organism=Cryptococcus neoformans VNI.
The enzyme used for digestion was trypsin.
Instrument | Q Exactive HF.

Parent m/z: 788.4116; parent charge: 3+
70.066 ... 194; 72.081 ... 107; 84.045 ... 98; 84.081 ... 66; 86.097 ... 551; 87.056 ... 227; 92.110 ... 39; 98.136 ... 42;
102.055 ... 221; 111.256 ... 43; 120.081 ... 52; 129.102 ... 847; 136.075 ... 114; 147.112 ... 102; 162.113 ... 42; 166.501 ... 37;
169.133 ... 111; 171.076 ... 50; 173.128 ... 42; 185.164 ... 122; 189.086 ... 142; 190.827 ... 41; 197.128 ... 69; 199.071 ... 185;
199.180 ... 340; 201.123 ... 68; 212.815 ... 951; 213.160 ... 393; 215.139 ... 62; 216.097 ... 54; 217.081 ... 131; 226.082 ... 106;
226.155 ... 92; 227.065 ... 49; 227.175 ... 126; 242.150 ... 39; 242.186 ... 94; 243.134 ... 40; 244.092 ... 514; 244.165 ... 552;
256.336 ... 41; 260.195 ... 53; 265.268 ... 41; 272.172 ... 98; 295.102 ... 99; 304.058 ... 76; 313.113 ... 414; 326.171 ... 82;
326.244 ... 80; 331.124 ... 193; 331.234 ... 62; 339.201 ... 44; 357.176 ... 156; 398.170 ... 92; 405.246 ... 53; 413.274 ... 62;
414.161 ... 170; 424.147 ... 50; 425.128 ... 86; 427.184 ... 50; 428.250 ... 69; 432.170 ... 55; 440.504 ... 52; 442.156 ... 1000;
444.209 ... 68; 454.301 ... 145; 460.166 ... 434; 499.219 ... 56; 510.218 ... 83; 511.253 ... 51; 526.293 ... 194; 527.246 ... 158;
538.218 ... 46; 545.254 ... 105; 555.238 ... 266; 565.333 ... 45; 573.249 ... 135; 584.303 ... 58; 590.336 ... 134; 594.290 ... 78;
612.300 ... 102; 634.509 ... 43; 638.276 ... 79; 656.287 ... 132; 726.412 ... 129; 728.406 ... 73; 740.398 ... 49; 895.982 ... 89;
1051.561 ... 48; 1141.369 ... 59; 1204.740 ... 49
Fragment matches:
* 70.066 = P immonium
* 72.081 = V immonium
* 84.045 = E-H2O immonium
* 84.081 = K-NH3 immonium
* 86.097 = L/I immonium
* 87.056 = N immonium
* 102.055 = a1
* 120.081 = F immonium
* 129.102 = y1-H2O
* 136.075 = Y immonium
* 147.112 = y1
* 169.133 = internal PV-CO
* 189.086 = a2
* 197.128 = internal PV
* 199.071 = b2-H2O
* 215.139 = internal IT
* 216.097 = internal SGA
* 217.081 = b2
* 226.082 = internal NE-H2O
* 226.155 = y2-H2O
* 242.186 = internal LK
* 243.134 = internal EI
* 244.092 = internal NE
* 244.165 = y2
* 313.113 = b3-H2O
* 326.171 = internal PVE
* 331.124 = b3
* 339.201 = internal GAPL
* 357.176 = internal NEI
* 398.170 = internal SFY
* 405.246 = internal YLK
* 432.170 = a4
* 442.156 = b4-H2O
* 444.209 = internal SNEI
* 454.301 = y4
* 460.166 = b4
* 499.219 = internal TSFY
* 511.253 = internal SFYL
* 526.293 = y11(2+)
* 527.246 = internal PVEGSG
* 545.254 = a5
* 555.238 = b5-H2O
* 565.333 = y6-NH3
* 573.249 = b5
* 590.336 = y12(2+)
* 656.287 = b6-H2O
* 726.412 = y8
* 728.406 = y14(2+)
* 895.982 = y17(2+)
Top candidate: ESNEITSFYLKPVEGSGAPLPK [high]
Modifications: none | Explained intensity: 68% | Bonds covered: 11 of 21 | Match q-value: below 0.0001 | Protein match: nitric oxide dioxygenase (CNAG_01464, J9VW78) | Protein's organism: Cryptococcus neoformans | Order not fixed by the main ion series: E1-S2, T6-F8, Y9-L10, P12-E14, G15-A18, P19-L20